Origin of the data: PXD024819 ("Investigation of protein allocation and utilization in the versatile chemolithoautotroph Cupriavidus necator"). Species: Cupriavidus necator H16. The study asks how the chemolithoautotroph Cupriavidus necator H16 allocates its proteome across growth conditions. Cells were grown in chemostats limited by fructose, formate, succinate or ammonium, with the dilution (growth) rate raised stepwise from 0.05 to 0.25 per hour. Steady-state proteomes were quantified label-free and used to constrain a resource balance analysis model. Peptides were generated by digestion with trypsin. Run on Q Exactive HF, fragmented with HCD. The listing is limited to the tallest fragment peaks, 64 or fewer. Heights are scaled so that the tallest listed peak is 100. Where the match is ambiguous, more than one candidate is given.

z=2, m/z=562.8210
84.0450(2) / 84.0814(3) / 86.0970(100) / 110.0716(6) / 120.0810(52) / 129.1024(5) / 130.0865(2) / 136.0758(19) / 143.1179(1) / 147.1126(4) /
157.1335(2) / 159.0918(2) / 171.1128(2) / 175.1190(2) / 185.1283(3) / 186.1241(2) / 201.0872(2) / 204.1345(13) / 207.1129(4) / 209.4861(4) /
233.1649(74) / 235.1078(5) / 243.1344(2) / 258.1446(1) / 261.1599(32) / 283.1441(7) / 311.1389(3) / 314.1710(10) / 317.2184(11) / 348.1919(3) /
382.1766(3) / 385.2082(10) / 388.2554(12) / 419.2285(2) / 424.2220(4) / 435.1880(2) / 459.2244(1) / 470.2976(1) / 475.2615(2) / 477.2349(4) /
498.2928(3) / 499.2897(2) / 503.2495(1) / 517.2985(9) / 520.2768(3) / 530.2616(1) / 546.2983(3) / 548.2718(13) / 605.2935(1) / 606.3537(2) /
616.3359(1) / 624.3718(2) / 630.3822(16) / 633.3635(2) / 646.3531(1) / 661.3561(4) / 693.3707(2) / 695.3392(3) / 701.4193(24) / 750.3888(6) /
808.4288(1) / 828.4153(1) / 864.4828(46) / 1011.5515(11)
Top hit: IFYALEAIGK (99%)
PTMs: none; Molecular formula: C55H85N11O14; Error: -0.3 ppm; Bond coverage: 9 of 9; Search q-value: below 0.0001; Organism: Cupriavidus necator
Identified fragments: 86.10 -> immonium L/I, 233.16 -> a(2), 120.08 -> immonium F, 864.48 -> y(8), 261.16 -> b(2), 701.42 -> y(7), 136.08 -> immonium Y, 630.38 -> y(6), 204.13 -> y(2), 388.26 -> y(4), 317.22 -> y(3), 1011.55 -> y(9), 385.21 -> internal ALEA, 314.17 -> internal ALE, 517.30 -> y(5), 283.14 -> internal FY-CO, 235.11 -> internal YA, 129.10 -> y(1)-H2O, 207.11 -> internal YA-CO, 424.22 -> b(3), 477.23 -> internal YALE, 147.11 -> y(1), 348.19 -> internal YAL, 84.08 -> immonium K-NH3, 311.14 -> internal FY, 382.18 -> internal FYA, 185.13 -> internal AL, 157.13 -> internal AL-CO, 201.09 -> internal EA, 499.29 -> y(5)-H2O, 84.05 -> immonium E-H2O, 186.12 -> y(2)-H2O, 243.13 -> internal LE, 130.09 -> y(1)-NH3, 808.43 -> b(7)
Probable co-eluting peptide: VAIITGAAAGIGFATAQR, charge 3, m/z 563.32; its peaks: 171.11 -> b(2), 175.12 -> y(1), 475.26 -> y(4), 546.30 -> y(5), 693.37 -> y(6), 750.39 -> y(7)